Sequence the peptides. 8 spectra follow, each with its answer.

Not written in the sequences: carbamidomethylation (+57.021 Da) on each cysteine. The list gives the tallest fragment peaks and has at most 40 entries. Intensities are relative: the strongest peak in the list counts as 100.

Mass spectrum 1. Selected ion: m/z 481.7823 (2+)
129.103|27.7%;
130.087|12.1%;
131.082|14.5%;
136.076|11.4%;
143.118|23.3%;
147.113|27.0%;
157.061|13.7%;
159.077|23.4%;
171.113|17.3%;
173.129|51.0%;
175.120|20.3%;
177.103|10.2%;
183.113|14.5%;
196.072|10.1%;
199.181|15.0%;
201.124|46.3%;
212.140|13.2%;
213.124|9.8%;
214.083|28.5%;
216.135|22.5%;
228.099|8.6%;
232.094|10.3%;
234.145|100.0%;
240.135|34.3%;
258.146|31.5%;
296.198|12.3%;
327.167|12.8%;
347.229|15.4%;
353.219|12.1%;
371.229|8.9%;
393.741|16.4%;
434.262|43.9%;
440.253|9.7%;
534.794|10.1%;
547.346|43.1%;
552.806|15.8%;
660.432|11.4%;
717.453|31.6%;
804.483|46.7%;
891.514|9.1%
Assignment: ASSGLISISK [99%]
Monoisotopic mass: 961.5444 Da | Intensity explained: 80% | Taxon: Mytilus galloprovincialis | Observed mass: 961.550 Da | Order not fixed by the main ion series: none
Ion assignments:
129.103  y1-18
130.087  y1-17
131.082  a2
143.118  internal GL-28
147.113  y1
159.077  b2
171.113  internal GL
173.129  internal IS-28
183.113  internal IS-18
201.124  internal IS
214.083  internal SSG-18
216.135  y2-18
228.099  b3-18
232.094  internal SSG
234.145  y2
240.135  internal SGL-18
258.146  internal SGL
347.229  y3
371.229  internal SGLI
393.741  y8-18^2+
434.262  y4
547.346  y5
660.432  y6
717.453  y7
804.483  y8
891.514  y9

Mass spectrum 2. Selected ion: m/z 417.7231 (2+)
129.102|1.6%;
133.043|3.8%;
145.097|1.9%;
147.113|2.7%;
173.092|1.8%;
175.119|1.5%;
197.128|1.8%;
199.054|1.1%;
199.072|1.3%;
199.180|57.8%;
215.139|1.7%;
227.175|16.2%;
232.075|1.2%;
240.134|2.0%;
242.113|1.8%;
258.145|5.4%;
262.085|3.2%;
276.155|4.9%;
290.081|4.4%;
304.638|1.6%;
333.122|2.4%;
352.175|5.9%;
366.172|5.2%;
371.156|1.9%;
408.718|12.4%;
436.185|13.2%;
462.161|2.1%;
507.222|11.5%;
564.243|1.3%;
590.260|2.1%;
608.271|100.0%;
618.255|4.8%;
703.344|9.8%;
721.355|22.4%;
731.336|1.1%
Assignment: LLTACEK [99%]
Monoisotopic mass: 833.4317 Da | Intensity explained: 93% | Observed mass: 833.432 Da | Order not fixed by the main ion series: none
Ion assignments:
129.102  y1-18
133.043  Imm-C(cam)
145.097  internal TA-28
147.113  y1
173.092  internal TA
197.128  internal LT-18
199.180  a2
215.139  internal LT
227.175  b2
232.075  internal AC
258.145  y2-18
262.085  internal CE-28
276.155  y2
290.081  internal CE
304.638  y5^2+
333.122  internal TAC
352.175  y6-18^2+
408.718  precursor-18^2+
436.185  y3
462.161  internal TACE
507.222  y4
590.260  y5-18
608.271  y5
703.344  y6-18
721.355  y6

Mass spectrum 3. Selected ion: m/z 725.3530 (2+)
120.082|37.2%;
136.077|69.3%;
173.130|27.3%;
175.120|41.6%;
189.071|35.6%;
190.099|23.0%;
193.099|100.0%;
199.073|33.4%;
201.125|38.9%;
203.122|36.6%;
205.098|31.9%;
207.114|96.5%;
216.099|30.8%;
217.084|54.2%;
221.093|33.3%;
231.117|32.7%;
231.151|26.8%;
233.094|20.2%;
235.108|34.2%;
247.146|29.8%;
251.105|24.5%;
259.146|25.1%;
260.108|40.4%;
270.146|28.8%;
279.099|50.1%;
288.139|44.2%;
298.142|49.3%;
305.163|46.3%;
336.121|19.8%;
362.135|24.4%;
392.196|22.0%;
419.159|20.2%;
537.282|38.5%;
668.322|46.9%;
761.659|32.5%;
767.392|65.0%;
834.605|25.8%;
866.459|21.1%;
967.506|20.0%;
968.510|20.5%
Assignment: FGYDTVVMGASFR [99%]
Monoisotopic mass: 1448.6758 Da | Intensity explained: 40% | Taxon: Mytilus galloprovincialis | Observed mass: 1448.691 Da | Order not fixed by the main ion series: F1-G2, Y3-D4, G9-F12
Ion assignments:
120.082  Imm-F
136.077  Imm-Y
175.120  y1
205.098  b2
216.099  internal GAS
260.108  internal MGA
288.139  internal VMG
305.163  y2-17
336.121  internal GYD
392.196  y3-17
537.282  y5
668.322  y6
767.392  y7
866.459  y8
967.506  y9
968.510  y9 M+1

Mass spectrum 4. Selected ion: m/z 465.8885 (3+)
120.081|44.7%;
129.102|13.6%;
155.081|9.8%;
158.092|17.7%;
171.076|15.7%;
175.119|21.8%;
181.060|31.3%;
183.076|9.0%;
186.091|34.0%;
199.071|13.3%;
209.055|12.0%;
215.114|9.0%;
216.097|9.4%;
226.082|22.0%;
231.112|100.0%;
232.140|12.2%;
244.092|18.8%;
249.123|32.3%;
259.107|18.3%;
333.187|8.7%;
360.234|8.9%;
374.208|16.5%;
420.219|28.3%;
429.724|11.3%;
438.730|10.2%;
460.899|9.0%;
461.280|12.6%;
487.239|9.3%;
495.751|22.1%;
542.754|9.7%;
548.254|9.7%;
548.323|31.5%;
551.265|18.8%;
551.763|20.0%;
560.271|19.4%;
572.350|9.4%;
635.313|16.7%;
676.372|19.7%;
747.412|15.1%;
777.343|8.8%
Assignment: EFENEAQSTGRK [99%]
Monoisotopic mass: 1394.6426 Da | Intensity explained: 45% | Taxon: Mytilus galloprovincialis | Observed mass: 1394.644 Da | Order not fixed by the main ion series: E1-F2, Q7-S8, G10-K12
Ion assignments:
120.081  Imm-F
129.102  y1-18
216.097  internal QS
226.082  internal EN-18
244.092  internal EN
249.123  a2
259.107  b2-18
360.234  y3
374.208  y7^2+
429.724  y8-18^2+
438.730  y8^2+
461.280  y4
487.239  y9-17^2+
495.751  y9^2+
551.265  y10-18^2+
551.763  y10-17^2+
560.271  y10^2+
676.372  y6
747.412  y7

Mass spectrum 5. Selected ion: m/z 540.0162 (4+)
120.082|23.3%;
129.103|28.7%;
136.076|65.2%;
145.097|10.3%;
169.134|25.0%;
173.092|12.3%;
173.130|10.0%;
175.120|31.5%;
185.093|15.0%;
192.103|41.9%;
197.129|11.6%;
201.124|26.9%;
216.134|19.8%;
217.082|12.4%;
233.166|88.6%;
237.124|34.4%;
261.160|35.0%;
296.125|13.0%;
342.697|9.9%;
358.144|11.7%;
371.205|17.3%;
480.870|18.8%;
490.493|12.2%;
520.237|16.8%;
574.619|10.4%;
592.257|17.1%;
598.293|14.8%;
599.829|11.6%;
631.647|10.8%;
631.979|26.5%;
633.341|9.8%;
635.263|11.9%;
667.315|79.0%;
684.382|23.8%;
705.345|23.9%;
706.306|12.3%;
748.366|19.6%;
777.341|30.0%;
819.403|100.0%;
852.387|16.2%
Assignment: YTTAASKLEEASKAADESER [90%]
Monoisotopic mass: 2156.0233 Da | Intensity explained: 31% | Observed mass: 2156.036 Da | Order not fixed by the main ion series: Y1-T2, T3-K13, E17-E19
Ion assignments:
136.076  Imm-Y
175.120  y1
237.124  a2
520.237  y4
631.647  y18^3+
635.263  y5
706.306  y6
777.341  y7
819.403  b16^2+

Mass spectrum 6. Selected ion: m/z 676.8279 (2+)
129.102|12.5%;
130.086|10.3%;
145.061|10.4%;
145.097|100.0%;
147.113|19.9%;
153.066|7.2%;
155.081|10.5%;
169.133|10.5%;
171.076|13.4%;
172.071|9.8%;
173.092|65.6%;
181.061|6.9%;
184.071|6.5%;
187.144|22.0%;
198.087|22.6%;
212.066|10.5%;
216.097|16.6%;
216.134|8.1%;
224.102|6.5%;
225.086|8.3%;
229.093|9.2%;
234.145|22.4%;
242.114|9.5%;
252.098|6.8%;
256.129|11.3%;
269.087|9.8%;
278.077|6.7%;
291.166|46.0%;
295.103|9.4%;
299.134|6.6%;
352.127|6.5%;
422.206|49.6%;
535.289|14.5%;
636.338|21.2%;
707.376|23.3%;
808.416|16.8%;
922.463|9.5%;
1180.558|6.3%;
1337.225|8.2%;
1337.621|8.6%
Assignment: TASGNNTATIMGSK [99%]
Monoisotopic mass: 1351.6402 Da | Intensity explained: 77% | Taxon: Mytilus galloprovincialis | Observed mass: 1351.641 Da | Order not fixed by the main ion series: T1-A2, S3-N5
Ion assignments:
129.102  y1-18
130.086  y1-17
145.061  internal SG
145.097  a2
147.113  y1
155.081  b2-18
172.071  internal GN
173.092  b2
198.087  internal NT-18
216.097  internal NT
216.134  y2-18
229.093  internal NN
234.145  y2
242.114  b3-18
291.166  y3
299.134  b4-18
422.206  y4
535.289  y5
636.338  y6
707.376  y7
808.416  y8
922.463  y9
1180.558  y12

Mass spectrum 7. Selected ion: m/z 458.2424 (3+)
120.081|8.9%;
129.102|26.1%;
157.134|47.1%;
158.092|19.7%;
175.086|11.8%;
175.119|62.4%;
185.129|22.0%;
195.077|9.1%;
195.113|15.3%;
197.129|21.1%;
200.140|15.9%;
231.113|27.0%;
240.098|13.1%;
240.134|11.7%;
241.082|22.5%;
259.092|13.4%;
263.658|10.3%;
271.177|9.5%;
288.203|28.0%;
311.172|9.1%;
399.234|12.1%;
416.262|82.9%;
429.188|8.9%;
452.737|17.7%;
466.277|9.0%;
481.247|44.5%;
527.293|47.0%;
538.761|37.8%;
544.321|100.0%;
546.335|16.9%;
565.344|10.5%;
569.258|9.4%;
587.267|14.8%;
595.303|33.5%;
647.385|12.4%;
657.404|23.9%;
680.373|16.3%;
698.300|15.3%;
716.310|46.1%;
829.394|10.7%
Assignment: AKEEEELQQLR [99%]
Monoisotopic mass: 1371.6994 Da | Intensity explained: 56% | Taxon: Mytilus galloprovincialis | Observed mass: 1371.705 Da | Order not fixed by the main ion series: A1-K2
Ion assignments:
158.092  y1-17
175.119  y1
200.140  b2
241.082  internal EE-18
259.092  internal EE
271.177  y2-17
288.203  y2
311.172  b3-18
399.234  y3-17
416.262  y3
527.293  y4-17
544.321  y4
569.258  b5-18
587.267  b5
657.404  y5
698.300  b6-18
716.310  b6
829.394  b7

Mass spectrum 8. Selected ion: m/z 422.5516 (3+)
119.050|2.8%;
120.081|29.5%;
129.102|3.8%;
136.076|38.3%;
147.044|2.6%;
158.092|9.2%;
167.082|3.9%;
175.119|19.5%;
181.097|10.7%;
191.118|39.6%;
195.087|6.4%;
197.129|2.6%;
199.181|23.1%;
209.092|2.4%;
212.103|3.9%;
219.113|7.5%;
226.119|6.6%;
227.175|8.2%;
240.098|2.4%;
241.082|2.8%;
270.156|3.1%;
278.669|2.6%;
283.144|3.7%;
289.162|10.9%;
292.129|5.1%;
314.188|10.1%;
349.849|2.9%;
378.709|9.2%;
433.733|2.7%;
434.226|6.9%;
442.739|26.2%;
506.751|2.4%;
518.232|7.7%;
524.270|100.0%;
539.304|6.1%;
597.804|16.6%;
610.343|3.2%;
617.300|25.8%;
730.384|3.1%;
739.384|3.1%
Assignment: AFYQEAPQRR [99%]
Monoisotopic mass: 1264.6313 Da | Intensity explained: 73% | Taxon: Mytilus galloprovincialis | Observed mass: 1264.633 Da | Order not fixed by the main ion series: P7-R9
Ion assignments:
120.081  Imm-F
136.076  Imm-Y
158.092  y1-17
175.119  y1
191.118  a2
219.113  b2
226.119  internal PQ
270.156  y4-17^2+
278.669  y4^2+
292.129  internal YQ
314.188  y5^2+
349.849  y8^3+
378.709  y6^2+
433.733  y7-18^2+
434.226  y7-17^2+
442.739  y7^2+
524.270  y8^2+
539.304  y4-17
597.804  y9^2+
610.343  y5-17
739.384  y6-17

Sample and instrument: Taxon: Mytilus galloprovincialis. Digestive gland homogenised in RIPA buffer; 100 µg protein digested by FASP with trypsin, STAGE-tip cleanup; nano RSLC separation, positive ESI on Orbitrap Velos Pro, data-dependent top-10 CID, label-free. Sample details: material: digestive gland. Proteins were proteolysed with trypsin. Recorded on LTQ Orbitrap Velos.